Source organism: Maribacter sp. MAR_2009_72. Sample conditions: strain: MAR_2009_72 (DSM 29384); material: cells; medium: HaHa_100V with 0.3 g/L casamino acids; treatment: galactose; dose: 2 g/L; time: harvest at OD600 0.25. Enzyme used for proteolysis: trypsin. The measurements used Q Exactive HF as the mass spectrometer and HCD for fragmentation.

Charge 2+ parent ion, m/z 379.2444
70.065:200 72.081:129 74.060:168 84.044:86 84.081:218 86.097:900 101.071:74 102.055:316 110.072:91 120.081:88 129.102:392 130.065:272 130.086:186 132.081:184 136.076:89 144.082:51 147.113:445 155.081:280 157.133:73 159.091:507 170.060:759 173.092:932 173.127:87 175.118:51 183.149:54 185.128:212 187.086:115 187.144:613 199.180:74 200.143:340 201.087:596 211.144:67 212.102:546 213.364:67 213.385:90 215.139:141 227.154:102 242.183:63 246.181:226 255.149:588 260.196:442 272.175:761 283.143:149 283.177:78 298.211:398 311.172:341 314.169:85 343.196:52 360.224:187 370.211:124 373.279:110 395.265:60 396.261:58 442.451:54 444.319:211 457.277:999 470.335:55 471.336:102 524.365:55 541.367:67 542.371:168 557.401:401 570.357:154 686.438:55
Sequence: AELAIIK
Match probability: 0.99
Mods: none
Elemental formula: C35H64N8O10
Monoisotopic mass: 756.4745 Da
Bond coverage: 6 of 6
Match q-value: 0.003
Neutral mass: 756.474 Da
Peak labels:
70.065 200 none
72.081 129 none
74.060 168 none
84.044 86 imm. E-H2O
84.081 218 imm. K-NH3
86.097 900 imm. L/I
101.071 74 none
102.055 316 imm. E
110.072 91 none
120.081 88 none
129.102 392 y1-H2O
130.065 272 none
130.086 186 y1-NH3
132.081 184 none
136.076 89 none
144.082 51 none
147.113 445 y1
155.081 280 none
157.133 73 none
159.091 507 none
170.060 759 none
173.092 932 a2
173.127 87 none
175.118 51 none
183.149 54 none
185.128 212 none
187.086 115 none
187.144 613 none
199.180 74 none
200.143 340 none
201.087 596 b2
211.144 67 none
212.102 546 none
213.364 67 none
213.385 90 none
215.139 141 none
227.154 102 none
242.183 63 y2-H2O
246.181 226 none
255.149 588 none
260.196 442 y2
272.175 761 none
283.143 149 none
283.177 78 none
298.211 398 internal LAI
311.172 341 none
314.169 85 b3
343.196 52 none
360.224 187 none
370.211 124 none
373.279 110 y3
395.265 60 none
396.261 58 none
442.451 54 none
444.319 211 y4
457.277 999 none
470.335 55 none
471.336 102 none
524.365 55 none
541.367 67 none
542.371 168 none
557.401 401 y5
570.357 154 none
686.438 55 y6